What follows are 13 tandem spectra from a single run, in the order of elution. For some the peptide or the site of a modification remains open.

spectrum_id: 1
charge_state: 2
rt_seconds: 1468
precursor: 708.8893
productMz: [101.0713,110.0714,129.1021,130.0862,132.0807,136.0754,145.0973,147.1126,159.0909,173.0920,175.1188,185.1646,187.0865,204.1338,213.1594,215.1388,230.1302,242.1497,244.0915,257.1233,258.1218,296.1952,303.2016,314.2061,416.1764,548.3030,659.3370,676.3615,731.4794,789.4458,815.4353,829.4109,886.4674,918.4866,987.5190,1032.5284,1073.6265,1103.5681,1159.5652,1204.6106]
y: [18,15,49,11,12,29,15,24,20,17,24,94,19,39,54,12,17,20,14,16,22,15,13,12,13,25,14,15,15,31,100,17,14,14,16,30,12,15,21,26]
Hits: not identified

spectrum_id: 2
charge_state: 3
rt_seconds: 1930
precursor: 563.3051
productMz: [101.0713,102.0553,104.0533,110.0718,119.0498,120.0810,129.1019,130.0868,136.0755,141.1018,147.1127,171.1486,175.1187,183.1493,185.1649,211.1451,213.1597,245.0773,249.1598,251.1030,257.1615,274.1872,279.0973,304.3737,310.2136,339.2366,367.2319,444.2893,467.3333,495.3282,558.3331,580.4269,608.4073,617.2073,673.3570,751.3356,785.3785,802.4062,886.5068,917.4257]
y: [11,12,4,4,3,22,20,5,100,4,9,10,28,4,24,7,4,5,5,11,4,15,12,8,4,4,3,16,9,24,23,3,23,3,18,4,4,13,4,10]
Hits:
1. K(+14.02)GPVVIYDEDNGIVR - low, 40%
What each peak is: 102.0553 imm E; 136.0755 imm Y; 175.1187 y1; 185.1649 internal VI-CO; 213.1597 internal VI; 245.0773 internal DE; 251.1030 internal YD-CO; 257.1615 y2-NH3; 274.1872 y2; 279.0973 internal YD; 444.2893 y4; 467.3333 a5; 495.3282 b5; 558.3331 y5; 608.4073 b6; 673.3570 y6; 785.3785 y7-NH3; 802.4062 y7; 886.5068 b8; 917.4257 y8

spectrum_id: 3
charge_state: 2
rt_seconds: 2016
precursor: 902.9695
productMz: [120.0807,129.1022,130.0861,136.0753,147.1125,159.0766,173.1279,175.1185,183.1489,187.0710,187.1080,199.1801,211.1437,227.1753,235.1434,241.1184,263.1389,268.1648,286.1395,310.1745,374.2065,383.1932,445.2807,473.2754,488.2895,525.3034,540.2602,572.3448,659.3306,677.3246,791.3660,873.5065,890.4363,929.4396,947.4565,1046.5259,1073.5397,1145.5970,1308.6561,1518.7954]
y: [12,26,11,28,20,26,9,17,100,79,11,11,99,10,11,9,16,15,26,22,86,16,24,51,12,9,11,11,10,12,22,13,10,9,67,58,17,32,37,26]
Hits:
1. DAVPIYVVGVNHTEYK via the M+1 peak - very high, 99%
Modifications: none
Order not fixed by the main ion series: D1-A2, T13-E14
What each peak is: 129.1022 y1-H2O; 130.0861 y1-NH3; 136.0753 imm Y; 147.1125 y1; 159.0766 a2; 183.1489 internal PI-CO; 187.0710 b2; 211.1437 internal PI; 235.1434 internal YV-CO; 263.1389 internal YV; 268.1648 internal AVP; 286.1395 b3; 310.1745 y2; 374.2065 internal PIY; 383.1932 b4; 473.2754 internal VPIY; 540.2602 y4; 572.3448 internal PIYVV; 677.3246 y5; 791.3660 y6; 890.4363 y7; 929.4396 y8-H2O; 947.4565 y8; 1046.5259 y9; 1145.5970 y10; 1308.6561 y11; 1518.7954 y13

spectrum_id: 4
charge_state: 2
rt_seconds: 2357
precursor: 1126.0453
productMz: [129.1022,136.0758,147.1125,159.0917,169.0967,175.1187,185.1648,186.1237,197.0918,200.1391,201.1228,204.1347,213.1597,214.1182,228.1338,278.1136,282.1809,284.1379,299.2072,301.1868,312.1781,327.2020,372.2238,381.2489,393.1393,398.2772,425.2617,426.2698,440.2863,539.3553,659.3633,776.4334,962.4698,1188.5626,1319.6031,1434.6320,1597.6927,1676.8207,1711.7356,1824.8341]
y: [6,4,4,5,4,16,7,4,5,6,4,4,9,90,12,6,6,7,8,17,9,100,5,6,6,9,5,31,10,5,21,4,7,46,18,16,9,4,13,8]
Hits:
1. VNIVINYDMPETSDAYLHR via the M+1 peak - very high, 99%
Modifications: none
Protein: RNA helicase (PCOR1329_LOCUS35545, A0ABN9T4P3)
Order not fixed by the main ion series: V1-N2, P10-E11, T12-D14, A15-Y16
What each peak is: 136.0758 imm Y; 175.1187 y1; 185.1648 internal IV-CO; 186.1237 a2; 197.0918 b2-NH3; 200.1391 internal NI-CO; 213.1597 internal IV; 214.1182 b2; 228.1338 internal NI; 278.1136 internal NY; 299.2072 a3; 312.1781 y2; 327.2020 b3; 393.1393 internal NYD; 398.2772 a4; 425.2617 y3; 426.2698 b4; 440.2863 internal NIVI; 539.3553 b5; 659.3633 y5; 962.4698 y8; 1188.5626 y10; 1319.6031 y11; 1434.6320 y12; 1597.6927 y13; 1711.7356 y14; 1824.8341 y15

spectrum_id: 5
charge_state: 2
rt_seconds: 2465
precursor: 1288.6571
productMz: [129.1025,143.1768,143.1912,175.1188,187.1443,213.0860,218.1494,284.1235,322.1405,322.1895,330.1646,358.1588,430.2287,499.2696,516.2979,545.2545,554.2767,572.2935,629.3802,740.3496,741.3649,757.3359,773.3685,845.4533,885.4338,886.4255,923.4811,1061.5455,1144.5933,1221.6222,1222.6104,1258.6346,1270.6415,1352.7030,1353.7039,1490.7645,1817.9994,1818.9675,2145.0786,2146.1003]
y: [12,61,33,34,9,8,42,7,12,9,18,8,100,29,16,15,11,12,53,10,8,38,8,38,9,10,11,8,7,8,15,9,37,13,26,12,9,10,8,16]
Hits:
1. TIDLEWVQ(+0.98)VHPTGLVKPDDPDAK via the M+2 peak - high, 90%
Modifications: deamidation on Q8
Order not fixed by the main ion series: T1-D3, L4-E5, W6-H10, P11-V15, P17-D18, P20-D21, A22-K23
What each peak is: 129.1025 y1-H2O; 187.1443 a2; 213.0860 internal PD; 218.1494 y2; 284.1235 internal PDA; 330.1646 b3; 358.1588 internal DLE; 430.2287 y4; 545.2545 y5; 554.2767 b5-H2O; 572.2935 b5; 740.3496 b6-H2O; 757.3359 y7; 845.4533 b15(2+); 885.4338 y8; 1222.6104 b10; 1352.7030 y13; 1353.7039 y13 13C; 1817.9994 b16; 2145.0786 b19

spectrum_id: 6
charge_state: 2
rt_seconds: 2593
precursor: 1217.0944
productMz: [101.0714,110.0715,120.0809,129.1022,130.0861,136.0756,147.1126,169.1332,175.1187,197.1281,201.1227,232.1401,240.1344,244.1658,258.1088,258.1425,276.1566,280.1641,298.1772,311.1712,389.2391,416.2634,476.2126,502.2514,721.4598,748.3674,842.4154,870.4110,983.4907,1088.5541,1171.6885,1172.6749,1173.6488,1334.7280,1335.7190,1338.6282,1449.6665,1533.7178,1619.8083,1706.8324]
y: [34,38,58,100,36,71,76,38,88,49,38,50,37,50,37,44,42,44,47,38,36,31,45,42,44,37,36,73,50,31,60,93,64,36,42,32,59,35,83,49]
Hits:
1. FAQEVSAHLGGPFDEVNNMIEK via the M+1 peak - high, 90%
Modifications: none
Protein: Uncharacterized protein (PCOR1329_LOCUS15023, A0ABN9QXG9)
Order not fixed by the main ion series: F1-E4, V5-H8, G10-V16, N17-M19
What each peak is: 101.0714 imm Q; 110.0715 imm H; 120.0809 imm F; 129.1022 y1-H2O; 130.0861 y1-NH3; 147.1126 y1; 258.1425 y2-H2O; 276.1566 y2; 389.2391 y3; 476.2126 b4; 748.3674 y6; 842.4154 a8; 870.4110 b8; 983.4907 b9; 1449.6665 y13

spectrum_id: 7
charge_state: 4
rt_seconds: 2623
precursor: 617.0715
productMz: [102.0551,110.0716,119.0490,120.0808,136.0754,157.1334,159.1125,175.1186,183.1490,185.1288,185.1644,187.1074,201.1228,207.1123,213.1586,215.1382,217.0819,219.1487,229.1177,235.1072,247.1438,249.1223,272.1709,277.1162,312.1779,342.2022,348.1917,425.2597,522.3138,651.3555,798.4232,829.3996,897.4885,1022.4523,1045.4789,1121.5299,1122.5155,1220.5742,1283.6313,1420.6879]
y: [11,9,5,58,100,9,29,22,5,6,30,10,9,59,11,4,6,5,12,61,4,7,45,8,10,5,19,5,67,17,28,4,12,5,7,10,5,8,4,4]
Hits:
1. YALVELQNLHDDGVVFEPIHR via the M+1 peak - high, 95%
Modifications: none
Order not fixed by the main ion series: Y1-A2, V4-L9, D11-V14
What each peak is: 102.0551 imm E; 110.0716 imm H; 120.0808 imm F; 136.0754 imm Y; 157.1334 internal AL-CO; 175.1186 y1; 185.1288 internal AL; 185.1644 internal LV-CO; 201.1228 internal VE-CO; 207.1123 a2; 213.1586 internal LV; 219.1487 internal VF-CO; 229.1177 internal VE; 235.1072 b2; 247.1438 internal VF; 249.1223 internal FE-CO; 277.1162 internal FE; 312.1779 y2; 342.2022 internal LVE; 348.1917 b3; 425.2597 y3; 522.3138 y4; 651.3555 y5; 798.4232 y6; 897.4885 y7; 1283.6313 y11; 1420.6879 y12

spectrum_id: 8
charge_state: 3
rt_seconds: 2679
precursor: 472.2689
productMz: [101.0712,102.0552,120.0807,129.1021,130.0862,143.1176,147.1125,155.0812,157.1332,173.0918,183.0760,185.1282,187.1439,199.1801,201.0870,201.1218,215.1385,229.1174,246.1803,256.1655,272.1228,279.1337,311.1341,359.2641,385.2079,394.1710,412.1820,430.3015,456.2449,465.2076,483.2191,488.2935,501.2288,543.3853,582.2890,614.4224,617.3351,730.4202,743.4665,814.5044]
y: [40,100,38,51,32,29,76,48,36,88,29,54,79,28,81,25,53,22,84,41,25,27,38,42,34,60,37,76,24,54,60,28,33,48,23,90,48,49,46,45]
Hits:
1. EAQTAVAEALAIVK via the M+1 peak - very high, 99%
Modifications: none
Protein: Uncharacterized protein (PCOR1329_LOCUS3810, A0ABN9PKI8)
Order not fixed by the main ion series: E1-A2, Q3-A5
What each peak is: 101.0712 imm Q; 102.0552 a1; 129.1021 y1-H2O; 130.0862 y1-NH3; 147.1125 y1; 157.1332 internal AL-CO; 173.0918 a2; 183.0760 b2-H2O; 185.1282 internal AL; 201.0870 b2; 246.1803 y2; 256.1655 internal ALA; 272.1228 internal AEA; 311.1341 b3-H2O; 359.2641 y3; 385.2079 internal AEAL; 412.1820 b4-H2O; 430.3015 y4; 483.2191 b5-H2O; 501.2288 b5; 543.3853 y5; 582.2890 b6-H2O; 614.4224 y6; 743.4665 y7; 814.5044 y8

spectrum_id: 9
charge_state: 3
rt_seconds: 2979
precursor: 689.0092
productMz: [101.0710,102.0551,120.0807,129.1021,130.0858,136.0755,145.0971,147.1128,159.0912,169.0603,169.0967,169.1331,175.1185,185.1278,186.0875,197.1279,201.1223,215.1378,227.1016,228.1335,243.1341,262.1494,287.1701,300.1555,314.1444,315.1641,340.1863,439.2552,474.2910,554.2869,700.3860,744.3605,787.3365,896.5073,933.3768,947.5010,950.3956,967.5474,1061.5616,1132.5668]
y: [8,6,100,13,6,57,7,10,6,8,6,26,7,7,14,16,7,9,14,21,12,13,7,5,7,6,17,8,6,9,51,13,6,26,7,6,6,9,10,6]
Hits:
1. GQQMDLNYFAPVPELVDK via the M+1 peak - very high, 99%
Modifications: none
Order not fixed by the main ion series: G1-Q2, M4-N7, P11-V12, P13-E14, L15-D17
What each peak is: 101.0710 imm Q; 102.0551 imm E; 120.0807 imm F; 129.1021 y1-H2O; 130.0858 y1-NH3; 136.0755 imm Y; 147.1128 y1; 169.0603 b2-NH3; 169.0967 internal AP; 169.1331 internal PV-CO; 186.0875 b2; 197.1279 internal PV; 215.1378 internal EL-CO; 227.1016 internal PE; 228.1335 internal LN; 243.1341 internal EL; 314.1444 b3; 340.1863 internal PEL; 439.2552 internal VPEL; 474.2910 y4; 700.3860 y6; 787.3365 b7; 896.5073 y8; 933.3768 b8-NH3; 950.3956 b8; 967.5474 y9

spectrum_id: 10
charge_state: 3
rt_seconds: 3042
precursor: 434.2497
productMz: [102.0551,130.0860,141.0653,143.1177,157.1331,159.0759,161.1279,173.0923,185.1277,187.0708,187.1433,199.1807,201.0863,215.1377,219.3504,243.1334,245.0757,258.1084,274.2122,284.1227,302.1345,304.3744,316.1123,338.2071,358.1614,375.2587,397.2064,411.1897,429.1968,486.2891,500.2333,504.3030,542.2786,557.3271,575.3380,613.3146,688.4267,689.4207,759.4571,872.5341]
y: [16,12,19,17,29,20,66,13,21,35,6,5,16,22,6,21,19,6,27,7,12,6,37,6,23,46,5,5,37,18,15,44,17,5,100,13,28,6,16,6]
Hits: no reliable match

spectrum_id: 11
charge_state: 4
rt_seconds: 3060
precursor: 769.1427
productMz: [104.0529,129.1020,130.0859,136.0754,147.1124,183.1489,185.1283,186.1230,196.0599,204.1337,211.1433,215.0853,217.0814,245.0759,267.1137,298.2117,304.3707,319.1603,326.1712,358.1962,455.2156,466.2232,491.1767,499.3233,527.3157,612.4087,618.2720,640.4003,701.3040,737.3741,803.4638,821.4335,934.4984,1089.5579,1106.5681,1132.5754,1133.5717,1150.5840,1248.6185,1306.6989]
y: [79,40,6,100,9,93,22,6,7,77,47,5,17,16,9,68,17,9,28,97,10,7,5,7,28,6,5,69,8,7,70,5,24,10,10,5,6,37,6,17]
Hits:
1. KGLEVLYMTDPIDEYTVQQLKE(+14.02)FDGK - low, 45%
2. KGLEVLYMTDPIDEYTVQQLK(+14.02)EFDGK - low, 40%
3. KGLEVLYMTDPIDEYTVQQLKEFD(+14.02)GK - very low, 5%
Positional isomers that this scan does not fully resolve.
What each peak is (first sequence): 104.0529 imm M; 129.1020 y1-H2O; 130.0859 y1-NH3; 136.0754 imm Y; 147.1124 y1; 183.1489 internal PI-CO; 186.1230 b2; 204.1337 y2; 211.1433 internal PI; 217.0814 internal TD; 245.0759 internal DE; 319.1603 y3; 326.1712 internal DPI; 466.2232 y4; 499.3233 a5; 527.3157 b5; 612.4087 a6; 618.2720 internal PIDEY; 640.4003 b6; 737.3741 y6; 803.4638 b7; 934.4984 b8; 1089.5579 y9-NH3; 1106.5681 y9; 1132.5754 b10-H2O; 1133.5717 b10-H2O 13C; 1150.5840 b10; 1306.6989 y11

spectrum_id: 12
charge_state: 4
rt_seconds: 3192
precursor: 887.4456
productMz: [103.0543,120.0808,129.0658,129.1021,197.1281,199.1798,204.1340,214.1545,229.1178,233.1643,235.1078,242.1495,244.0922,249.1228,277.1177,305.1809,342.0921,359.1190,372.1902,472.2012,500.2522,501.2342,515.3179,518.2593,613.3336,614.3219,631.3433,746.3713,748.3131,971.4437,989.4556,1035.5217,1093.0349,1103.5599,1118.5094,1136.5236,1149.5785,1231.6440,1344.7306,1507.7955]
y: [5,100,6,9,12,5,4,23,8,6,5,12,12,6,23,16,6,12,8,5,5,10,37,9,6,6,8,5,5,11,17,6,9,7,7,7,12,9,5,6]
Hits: unidentified

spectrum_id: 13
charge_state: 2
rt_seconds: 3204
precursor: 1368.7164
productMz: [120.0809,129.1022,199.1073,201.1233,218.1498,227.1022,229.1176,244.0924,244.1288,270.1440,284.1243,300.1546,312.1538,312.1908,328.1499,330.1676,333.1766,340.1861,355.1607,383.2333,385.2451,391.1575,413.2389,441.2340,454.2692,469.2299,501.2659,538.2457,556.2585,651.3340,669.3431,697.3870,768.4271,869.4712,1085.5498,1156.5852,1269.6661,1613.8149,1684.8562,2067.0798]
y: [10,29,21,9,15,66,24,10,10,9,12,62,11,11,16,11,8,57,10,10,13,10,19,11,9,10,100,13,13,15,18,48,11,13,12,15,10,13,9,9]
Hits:
1. Q(+0.98)VTPQLPTALAGTWLATDTAPVPADAK via the M+2 peak - high, 85%
Modifications: deamidation on Q1
Protein: Diphosphate--fructose-6-phosphate 1-phosphotransferase (PCOR1329_LOCUS67970, A0ABN9WJH3)
Order not fixed by the main ion series: Q1-V2, P4-L6, P7-L10, G12-W14, T17-D18, P21-V22, P23-A24, A26-K27
What each peak is: 129.1022 y1-H2O; 199.1073 internal TP; 201.1233 a2; 218.1498 y2; 229.1176 b2; 270.1440 internal PTA; 284.1243 internal PAD; 312.1538 b3-H2O; 312.1908 internal LPT; 330.1676 b3; 333.1766 y3; 355.1607 internal PADA; 454.2692 internal PTALA; 501.2659 y5; 538.2457 b5-NH3; 651.3340 b6-NH3; 697.3870 y7; 768.4271 y8; 869.4712 y9; 1085.5498 y11; 1156.5852 y12; 1269.6661 y13; 1613.8149 y16; 1684.8562 y17; 2067.0798 y21

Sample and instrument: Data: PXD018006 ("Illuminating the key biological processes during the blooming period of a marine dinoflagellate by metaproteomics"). The analysed material came from Prorocentrum donghaiense. Sample conditions: material: cells (field phytoplankton); setting: coastal sea, dinoflagellate bloom area; extract: tryptic peptides, high-pH reversed-phase fraction. Proteolysis was carried out with trypsin. The spectra come from Q Exactive HF, and fragmentation was by HCD.